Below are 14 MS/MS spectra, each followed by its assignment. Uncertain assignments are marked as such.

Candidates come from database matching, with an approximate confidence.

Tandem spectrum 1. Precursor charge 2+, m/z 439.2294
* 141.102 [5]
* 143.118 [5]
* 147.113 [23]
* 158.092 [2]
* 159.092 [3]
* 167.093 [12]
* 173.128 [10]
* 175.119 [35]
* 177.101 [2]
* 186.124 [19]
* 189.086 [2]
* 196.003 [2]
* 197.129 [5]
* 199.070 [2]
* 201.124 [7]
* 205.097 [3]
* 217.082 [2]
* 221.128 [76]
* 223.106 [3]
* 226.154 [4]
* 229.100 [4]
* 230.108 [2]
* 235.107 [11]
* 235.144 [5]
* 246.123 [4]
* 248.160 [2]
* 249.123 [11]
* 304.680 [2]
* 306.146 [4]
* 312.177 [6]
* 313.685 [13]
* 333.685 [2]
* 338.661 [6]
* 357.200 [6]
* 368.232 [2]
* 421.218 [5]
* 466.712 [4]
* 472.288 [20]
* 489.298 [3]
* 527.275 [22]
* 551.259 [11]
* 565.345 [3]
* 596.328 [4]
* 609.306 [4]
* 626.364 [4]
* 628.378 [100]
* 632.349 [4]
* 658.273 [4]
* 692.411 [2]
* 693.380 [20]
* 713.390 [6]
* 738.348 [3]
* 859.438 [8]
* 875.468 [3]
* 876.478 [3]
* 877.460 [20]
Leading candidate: unassigned
Observed mass: 876.444 Da

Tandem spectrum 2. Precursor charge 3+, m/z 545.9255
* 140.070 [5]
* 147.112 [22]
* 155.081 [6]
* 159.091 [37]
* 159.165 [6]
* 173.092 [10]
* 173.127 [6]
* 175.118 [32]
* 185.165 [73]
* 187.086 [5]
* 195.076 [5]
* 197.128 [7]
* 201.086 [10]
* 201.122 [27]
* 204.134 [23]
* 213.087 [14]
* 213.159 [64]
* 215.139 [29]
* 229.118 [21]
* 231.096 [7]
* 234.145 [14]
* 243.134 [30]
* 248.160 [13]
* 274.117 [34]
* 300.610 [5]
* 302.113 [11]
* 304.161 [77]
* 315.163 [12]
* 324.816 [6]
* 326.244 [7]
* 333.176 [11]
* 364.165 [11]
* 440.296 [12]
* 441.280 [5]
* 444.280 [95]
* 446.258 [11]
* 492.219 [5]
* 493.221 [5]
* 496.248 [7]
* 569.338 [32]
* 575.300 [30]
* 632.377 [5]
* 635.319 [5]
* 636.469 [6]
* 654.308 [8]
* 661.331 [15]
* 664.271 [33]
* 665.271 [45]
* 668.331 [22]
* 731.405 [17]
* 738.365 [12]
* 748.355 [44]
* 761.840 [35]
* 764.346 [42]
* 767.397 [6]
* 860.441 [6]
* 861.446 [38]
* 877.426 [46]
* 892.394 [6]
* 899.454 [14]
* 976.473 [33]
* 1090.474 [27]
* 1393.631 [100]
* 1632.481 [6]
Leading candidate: IESWEVTDRTDER
Estimated probability: 0.65
Other contenders: something unlisted [0.35]
Observed mass: 1634.755 Da
Annotation: y1 175.12 | y2 304.16 | y8++ 496.25 | y11 1393.63 | y12++ 761.84 | b2 243.13 | a2 215.14 | imm W 159.09

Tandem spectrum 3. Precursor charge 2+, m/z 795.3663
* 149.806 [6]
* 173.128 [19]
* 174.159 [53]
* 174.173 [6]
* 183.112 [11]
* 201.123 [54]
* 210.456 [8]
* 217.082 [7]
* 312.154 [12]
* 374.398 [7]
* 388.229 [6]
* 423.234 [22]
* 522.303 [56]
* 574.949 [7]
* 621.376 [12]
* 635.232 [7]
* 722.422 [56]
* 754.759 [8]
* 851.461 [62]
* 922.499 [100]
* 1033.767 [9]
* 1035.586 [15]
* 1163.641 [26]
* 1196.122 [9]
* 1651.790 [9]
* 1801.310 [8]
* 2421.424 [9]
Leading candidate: unassigned
Observed mass: 1588.718 Da

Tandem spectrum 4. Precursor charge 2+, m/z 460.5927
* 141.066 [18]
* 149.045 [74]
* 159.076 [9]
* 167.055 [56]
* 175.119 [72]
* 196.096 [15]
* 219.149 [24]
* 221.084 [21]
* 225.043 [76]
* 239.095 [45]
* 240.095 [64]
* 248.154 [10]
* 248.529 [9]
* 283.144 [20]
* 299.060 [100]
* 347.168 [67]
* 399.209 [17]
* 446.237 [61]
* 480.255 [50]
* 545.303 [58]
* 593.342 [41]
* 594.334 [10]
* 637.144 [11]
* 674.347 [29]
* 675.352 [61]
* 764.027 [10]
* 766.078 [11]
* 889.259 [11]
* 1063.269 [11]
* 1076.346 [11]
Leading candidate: no reliable match
Observed mass: 919.171 Da

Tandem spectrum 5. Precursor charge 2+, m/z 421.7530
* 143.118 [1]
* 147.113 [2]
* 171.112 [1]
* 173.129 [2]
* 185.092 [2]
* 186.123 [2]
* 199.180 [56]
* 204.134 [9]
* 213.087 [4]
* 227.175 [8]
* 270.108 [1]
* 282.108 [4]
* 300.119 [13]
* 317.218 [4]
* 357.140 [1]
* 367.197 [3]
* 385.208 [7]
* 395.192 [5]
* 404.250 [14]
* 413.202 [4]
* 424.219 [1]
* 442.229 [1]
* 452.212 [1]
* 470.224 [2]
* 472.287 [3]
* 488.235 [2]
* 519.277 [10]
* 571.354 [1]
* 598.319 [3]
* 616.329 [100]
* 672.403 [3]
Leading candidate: LIPDSIGK
Estimated probability: 0.98
Other contenders: none found
Share of listed intensity explained: 88% | Bond coverage: 6 of 7 | Protein's organism: Caenorhabditis elegans | Observed mass: 841.491 Da
Annotation: y1 147.11 | y2 204.13 | y3 317.22 | y4 404.25 | y5 519.28 | y6 616.33 | b2 227.18 | y2-H2O 186.12 | y6-H2O 598.32 | a2 199.18 | internal-IG-CO 143.12 | internal-IG 171.11 | internal-PD-CO 185.09 | internal-PD 213.09 | internal-PDS-H2O 282.11 | internal-PDS 300.12 | internal-IPDS 413.20 | internal-PDSIG 470.22

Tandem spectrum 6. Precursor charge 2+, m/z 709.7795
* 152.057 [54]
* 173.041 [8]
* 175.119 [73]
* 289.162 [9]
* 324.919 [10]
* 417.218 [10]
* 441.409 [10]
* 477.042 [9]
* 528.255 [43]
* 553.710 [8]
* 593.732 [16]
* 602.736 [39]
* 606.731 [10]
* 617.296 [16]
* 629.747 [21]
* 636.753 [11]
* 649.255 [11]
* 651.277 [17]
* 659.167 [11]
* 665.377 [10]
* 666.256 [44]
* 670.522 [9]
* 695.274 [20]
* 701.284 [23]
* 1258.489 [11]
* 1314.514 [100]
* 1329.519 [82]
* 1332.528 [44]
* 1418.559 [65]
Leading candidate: unknown
Observed mass: 1417.544 Da

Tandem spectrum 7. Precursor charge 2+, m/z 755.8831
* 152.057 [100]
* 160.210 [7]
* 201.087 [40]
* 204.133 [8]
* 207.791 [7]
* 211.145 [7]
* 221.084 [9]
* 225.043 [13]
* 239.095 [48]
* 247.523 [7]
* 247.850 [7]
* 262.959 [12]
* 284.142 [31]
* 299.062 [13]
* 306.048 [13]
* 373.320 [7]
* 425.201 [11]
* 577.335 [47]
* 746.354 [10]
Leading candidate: [Gln->pyro-Glu]-QLAEYGFAAPLYGK
Estimated probability: 0.60
Other contenders: something unlisted [0.40]
Observed mass: 1509.752 Da
Annotation: y2 204.13 | y5 577.34 | b4 425.20

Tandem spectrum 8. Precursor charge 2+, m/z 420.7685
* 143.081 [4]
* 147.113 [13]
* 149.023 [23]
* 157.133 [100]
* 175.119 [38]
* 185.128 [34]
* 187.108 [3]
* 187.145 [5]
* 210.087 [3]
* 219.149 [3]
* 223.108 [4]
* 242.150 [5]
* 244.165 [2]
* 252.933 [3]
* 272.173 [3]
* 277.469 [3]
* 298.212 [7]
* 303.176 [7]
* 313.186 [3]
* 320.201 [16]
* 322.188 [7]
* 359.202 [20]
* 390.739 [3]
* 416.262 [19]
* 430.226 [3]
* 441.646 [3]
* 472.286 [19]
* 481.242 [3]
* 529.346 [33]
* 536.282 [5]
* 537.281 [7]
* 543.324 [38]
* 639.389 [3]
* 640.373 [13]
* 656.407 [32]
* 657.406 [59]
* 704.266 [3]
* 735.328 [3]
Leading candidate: AIIALPSR
Estimated probability: 0.75
Other contenders: something unlisted [0.25]
Observed mass: 839.522 Da
Annotation: y1 175.12 | y3 359.20 | y4 472.29 | y5 543.32 | y6 656.41 | b2 185.13 | b3 298.21 | a2 157.13

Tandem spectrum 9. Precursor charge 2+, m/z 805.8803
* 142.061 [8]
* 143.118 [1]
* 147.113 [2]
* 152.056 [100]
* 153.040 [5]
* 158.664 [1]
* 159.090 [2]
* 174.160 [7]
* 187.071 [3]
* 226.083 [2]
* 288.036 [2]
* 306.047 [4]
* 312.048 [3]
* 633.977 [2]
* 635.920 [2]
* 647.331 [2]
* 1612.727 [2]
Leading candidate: DAGEYTVEVINESGK
Estimated probability: 0.60
Other contenders: something unlisted [0.40]
Observed mass: 1609.746 Da
Annotation: y1 147.11 | y6 647.33 | b2 187.07 | b3-H2O 226.08

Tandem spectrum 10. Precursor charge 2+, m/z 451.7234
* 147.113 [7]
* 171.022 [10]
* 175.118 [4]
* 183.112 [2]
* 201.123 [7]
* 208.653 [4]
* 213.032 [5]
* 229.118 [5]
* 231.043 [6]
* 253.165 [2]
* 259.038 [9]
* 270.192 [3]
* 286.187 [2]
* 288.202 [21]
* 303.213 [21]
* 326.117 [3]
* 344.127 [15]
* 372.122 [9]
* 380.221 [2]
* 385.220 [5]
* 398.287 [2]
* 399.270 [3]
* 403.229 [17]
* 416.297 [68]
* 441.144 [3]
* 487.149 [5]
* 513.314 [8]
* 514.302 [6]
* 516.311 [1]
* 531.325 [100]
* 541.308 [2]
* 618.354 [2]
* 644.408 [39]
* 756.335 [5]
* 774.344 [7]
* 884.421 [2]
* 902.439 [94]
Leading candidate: [Gln->pyro-Glu]-QMEDIRK
Estimated probability: 0.45
Other contenders: something unlisted [0.55]
Observed mass: 901.432 Da
Annotation: y1 147.11 | y2 303.21 | y3 416.30 | y4 531.33 | b3 372.12 | b4 487.15 | b6 756.34 | y2-NH3 286.19 | y3-H2O 398.29 | y3-NH3 399.27 | y4-H2O 513.31 | y4-NH3 514.30 | a3 344.13 | prec 902.44 | internal-DI-CO 201.12 | internal-DI 229.12 | internal-IR 270.19 | internal-DIR 385.22

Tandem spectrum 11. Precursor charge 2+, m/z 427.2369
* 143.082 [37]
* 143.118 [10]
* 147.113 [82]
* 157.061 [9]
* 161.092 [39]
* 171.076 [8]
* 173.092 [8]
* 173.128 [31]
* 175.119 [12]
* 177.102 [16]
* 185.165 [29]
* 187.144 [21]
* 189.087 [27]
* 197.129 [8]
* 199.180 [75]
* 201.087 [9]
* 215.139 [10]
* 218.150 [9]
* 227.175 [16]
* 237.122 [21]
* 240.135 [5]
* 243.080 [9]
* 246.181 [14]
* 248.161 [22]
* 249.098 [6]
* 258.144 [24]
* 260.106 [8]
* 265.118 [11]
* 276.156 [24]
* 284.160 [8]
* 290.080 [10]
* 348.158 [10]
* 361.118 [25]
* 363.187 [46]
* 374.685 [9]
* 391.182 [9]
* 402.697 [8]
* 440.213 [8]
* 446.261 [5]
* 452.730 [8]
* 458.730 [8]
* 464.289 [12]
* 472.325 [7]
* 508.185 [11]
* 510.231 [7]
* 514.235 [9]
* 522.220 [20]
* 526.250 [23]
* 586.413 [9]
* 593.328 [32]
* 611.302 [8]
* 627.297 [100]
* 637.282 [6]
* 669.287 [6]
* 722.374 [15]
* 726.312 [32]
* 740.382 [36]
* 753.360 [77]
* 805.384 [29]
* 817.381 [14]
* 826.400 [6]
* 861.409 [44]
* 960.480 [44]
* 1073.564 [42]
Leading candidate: LLTYSEK
Estimated probability: 0.98
Other contenders: none found
Share of listed intensity explained: 33% | Bond coverage: 6 of 6 | Protein's organism: Caenorhabditis elegans | Observed mass: 852.459 Da
Annotation: y1 147.11 | y2 276.16 | y3 363.19 | y4 526.25 | y5 627.30 | y6 740.38 | b2 227.18 | y2-H2O 258.14 | y6-H2O 722.37 | a2 199.18

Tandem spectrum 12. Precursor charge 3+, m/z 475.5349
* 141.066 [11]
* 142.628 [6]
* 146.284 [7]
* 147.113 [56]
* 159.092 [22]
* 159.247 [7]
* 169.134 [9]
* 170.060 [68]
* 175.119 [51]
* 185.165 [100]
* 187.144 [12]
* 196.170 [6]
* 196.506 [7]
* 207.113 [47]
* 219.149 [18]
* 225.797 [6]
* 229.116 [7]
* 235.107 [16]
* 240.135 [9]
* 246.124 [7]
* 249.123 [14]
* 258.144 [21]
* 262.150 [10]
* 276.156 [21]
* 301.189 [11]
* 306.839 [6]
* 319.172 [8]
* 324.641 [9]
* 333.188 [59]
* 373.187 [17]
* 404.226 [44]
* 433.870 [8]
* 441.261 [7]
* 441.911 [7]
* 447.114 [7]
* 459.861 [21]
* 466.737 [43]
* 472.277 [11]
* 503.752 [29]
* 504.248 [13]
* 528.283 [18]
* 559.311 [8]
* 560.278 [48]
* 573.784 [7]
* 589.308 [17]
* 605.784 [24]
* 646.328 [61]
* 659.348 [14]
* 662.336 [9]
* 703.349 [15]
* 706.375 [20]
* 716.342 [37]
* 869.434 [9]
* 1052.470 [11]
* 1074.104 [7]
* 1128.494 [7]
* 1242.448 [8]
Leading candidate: no reliable match
Observed mass: 1423.583 Da

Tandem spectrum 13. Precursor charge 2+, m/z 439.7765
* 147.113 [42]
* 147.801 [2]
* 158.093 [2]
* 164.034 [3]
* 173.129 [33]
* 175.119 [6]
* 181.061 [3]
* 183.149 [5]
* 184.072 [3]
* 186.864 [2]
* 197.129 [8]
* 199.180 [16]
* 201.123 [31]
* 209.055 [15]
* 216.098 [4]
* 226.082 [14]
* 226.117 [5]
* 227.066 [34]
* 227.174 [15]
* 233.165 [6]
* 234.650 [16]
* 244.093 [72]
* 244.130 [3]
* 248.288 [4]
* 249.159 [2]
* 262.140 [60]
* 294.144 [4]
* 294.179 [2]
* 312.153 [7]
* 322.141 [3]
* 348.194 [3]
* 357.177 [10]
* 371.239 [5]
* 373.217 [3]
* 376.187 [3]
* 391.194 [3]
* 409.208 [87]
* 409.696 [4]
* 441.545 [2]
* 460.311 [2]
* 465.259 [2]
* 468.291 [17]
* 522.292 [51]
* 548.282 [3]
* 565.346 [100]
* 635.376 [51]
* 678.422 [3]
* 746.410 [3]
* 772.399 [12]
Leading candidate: SLLPPPVR
Estimated probability: 0.75
Other contenders: something unlisted [0.25]
Observed mass: 877.538 Da
Annotation: y1 175.12 | y3 371.24 | y4 468.29 | y4++ 234.65 | y5 565.35 | y6 678.42 | b2 201.12 | y1-NH3 158.09 | a2 173.13 | internal-PPV 294.18

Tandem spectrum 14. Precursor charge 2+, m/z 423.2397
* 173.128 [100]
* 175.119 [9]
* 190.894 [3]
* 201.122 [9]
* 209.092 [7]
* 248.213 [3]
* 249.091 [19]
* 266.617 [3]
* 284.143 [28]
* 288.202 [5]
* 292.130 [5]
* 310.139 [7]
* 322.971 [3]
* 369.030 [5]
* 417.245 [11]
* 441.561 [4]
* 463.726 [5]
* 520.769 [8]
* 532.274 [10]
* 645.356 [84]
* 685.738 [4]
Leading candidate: SILDELR
Estimated probability: 0.90
Other contenders: none found
Share of listed intensity explained: 69% | Bond coverage: 5 of 6 | Protein's organism: Caenorhabditis elegans | Observed mass: 844.465 Da
Annotation: y1 175.12 | y2 288.20 | y3 417.25 | y4 532.27 | y5 645.36 | b2 201.12 | a2 173.13

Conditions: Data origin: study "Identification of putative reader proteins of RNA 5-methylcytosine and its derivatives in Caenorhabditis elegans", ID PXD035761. Sample from Caenorhabditis elegans. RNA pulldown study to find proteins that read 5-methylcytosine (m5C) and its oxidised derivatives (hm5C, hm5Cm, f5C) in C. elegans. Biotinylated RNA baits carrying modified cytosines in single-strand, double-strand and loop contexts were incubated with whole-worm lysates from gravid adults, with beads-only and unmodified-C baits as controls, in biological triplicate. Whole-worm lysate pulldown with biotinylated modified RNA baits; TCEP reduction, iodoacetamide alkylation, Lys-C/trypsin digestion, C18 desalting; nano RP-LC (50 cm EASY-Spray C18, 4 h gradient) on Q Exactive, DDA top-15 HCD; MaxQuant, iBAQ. Digest: trypsin. Instrument = Q Exactive. Multiply charged fragments may be listed at their singly charged m/z, since the data were charge-deconvoluted.